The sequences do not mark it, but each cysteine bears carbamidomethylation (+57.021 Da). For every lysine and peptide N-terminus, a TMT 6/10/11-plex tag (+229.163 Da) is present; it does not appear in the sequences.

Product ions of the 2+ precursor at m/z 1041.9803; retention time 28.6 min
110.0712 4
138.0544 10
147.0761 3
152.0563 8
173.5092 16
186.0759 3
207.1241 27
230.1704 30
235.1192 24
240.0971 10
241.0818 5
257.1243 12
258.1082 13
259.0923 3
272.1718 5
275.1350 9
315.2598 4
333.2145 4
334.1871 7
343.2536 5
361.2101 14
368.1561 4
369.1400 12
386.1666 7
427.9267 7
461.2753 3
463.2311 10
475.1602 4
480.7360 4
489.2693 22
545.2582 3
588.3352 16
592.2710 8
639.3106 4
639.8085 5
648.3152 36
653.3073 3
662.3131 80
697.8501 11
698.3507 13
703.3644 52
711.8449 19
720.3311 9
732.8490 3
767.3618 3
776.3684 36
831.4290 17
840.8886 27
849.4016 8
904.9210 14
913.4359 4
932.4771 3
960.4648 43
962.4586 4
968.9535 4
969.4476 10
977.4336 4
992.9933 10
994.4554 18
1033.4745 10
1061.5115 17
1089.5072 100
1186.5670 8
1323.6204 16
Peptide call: MQVDQEEPHVEEQQQ, 0.99
Precursor error: -3.2 ppm
Matched intensity: 77%
Backbone bonds with an ion: 14 of 14
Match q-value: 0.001
Protein match: Heat shock 70 kDa protein 4 (HSPA4, P34932)
Taxon: Homo sapiens
Order not shown by the fragments: none
Peaks accounted for: 147.08: y1+ | 275.14: y2+ | 994.46: y8+ | 361.21: b1+ | 489.27: b2+ | 588.34: b3+ | 703.36: b4+ | 831.43: b5+ | 960.46: b6+ | 1089.51: b7+ | 1186.57: b8+ | 1323.62: b9+ | 662.31: b9++ | 711.84: b10++ | 776.37: b11++ | 840.89: b12++ | 904.92: b13++ | 968.95: b14++ | 257.12: y2-H2O+ | 258.11: y2-NH3+ | 386.17: y3-NH3+ | 977.43: y8-NH3+ | 653.31: b9-H2O++ | 767.36: b11-H2O++ | 333.21: a1+ | 461.28: a2+ | 1061.51: a7+ | 1033.47: parent-NH3++ | 207.12: internal PH-CO | 235.12: internal PH | 241.08: internal EE-H2O | 259.09: internal EE | 334.19: internal PHV | 463.23: internal EPHV | 592.27: internal PHVEE | 720.33: internal PHVEEQ | 110.07: imm H | 230.17: tag ion

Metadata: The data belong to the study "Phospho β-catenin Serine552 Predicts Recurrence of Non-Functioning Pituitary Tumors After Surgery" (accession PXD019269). This sample is of Homo sapiens origin. The digesting enzyme was trypsin. Mass spectrometer: LTQ Orbitrap. Fragmentation method: HCD.